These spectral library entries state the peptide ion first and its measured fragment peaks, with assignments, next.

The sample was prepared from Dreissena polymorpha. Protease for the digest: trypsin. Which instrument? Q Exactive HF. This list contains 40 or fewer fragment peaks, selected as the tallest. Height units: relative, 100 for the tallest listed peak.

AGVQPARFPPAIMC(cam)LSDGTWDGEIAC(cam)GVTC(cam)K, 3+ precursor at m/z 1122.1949
245.16 12
262.09 25 int TC(cam)
307.14 40 y2
356.19 12 b4
408.19 94 y3
489.27 47
546.80 27 b11^2+
564.28 64 y5
603.33 26
603.84 11
680.38 33 b7
724.31 66 y6
795.35 98 y7
823.40 13
827.45 38 b8
908.43 41 y8
985.46 14
1090.10 38
1092.59 57 b11
1094.49 100 y10
1177.68 21 a12
1205.69 78 b12
1209.53 78 y11
1253.54 11
1255.58 12
1263.07 28
1336.71 51 b13
1395.58 58 y12
1396.61 31
1442.18 11
1442.66 21
1456.69 22
1496.69 30 y27-NH3^2+
1497.73 25
1553.67 31 y14
1581.83 12 a15
1609.83 13 b15
1668.74 12
1756.73 34
1811.86 22 b17
Certainty: high

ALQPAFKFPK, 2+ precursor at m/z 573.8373
84.04 22 Imm-Q-NH3
84.08 5 Imm-K-NH3
86.10 27 Imm-L/I
101.07 60 Imm-Q
110.07 2
120.08 7 Imm-F
123.99 7
129.10 15 y1-H2O
136.08 5
147.11 7 y1
157.13 47 a2
169.10 7
178.05 5
185.13 25 b2
191.12 2
199.18 4
202.15 3
210.03 100
213.94 5
226.15 4 y2-H2O
242.15 5
244.16 15 y2
276.17 7
313.19 5 b3
316.17 9 int PAF
391.23 9 y3
417.75 4 y7^2+
444.26 13 int PAFK
472.77 13
473.27 15 y8-NH3^2+
519.33 4 y4
563.33 4
591.33 25 int PAFKF
666.39 3 y5
702.36 4
737.43 4 y6
763.45 2
834.49 35 y7
919.55 3
945.53 5 y8-NH3
Certainty: high